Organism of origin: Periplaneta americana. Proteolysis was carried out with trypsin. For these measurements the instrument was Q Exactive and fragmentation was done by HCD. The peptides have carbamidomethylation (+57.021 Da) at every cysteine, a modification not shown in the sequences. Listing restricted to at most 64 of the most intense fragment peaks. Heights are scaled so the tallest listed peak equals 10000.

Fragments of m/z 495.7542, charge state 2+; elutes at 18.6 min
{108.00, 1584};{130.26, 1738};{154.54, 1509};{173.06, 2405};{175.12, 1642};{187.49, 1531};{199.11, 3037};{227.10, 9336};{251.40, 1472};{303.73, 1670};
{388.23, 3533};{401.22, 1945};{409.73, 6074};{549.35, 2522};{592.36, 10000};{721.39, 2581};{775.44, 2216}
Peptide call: GDPEFVK[+43.0058]R
Reliability: highly likely, 85%
Close rivals: something unlisted (less likely, 15%)
Modifications: carbamylation on K7 | Precursor error: +0.8 ppm | Bond coverage: 4 of 7 | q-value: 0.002 | Protein: Troponin T (TNT, Q9XZ71) | Location: 31-38
Peak labels:
- 175.12: y1
- 592.36: y4
- 721.39: y5
- 409.73: y6^2
- 173.06: b2
- 401.22: y6-17^2
- 199.11: int. PE-28
- 227.10: int. PE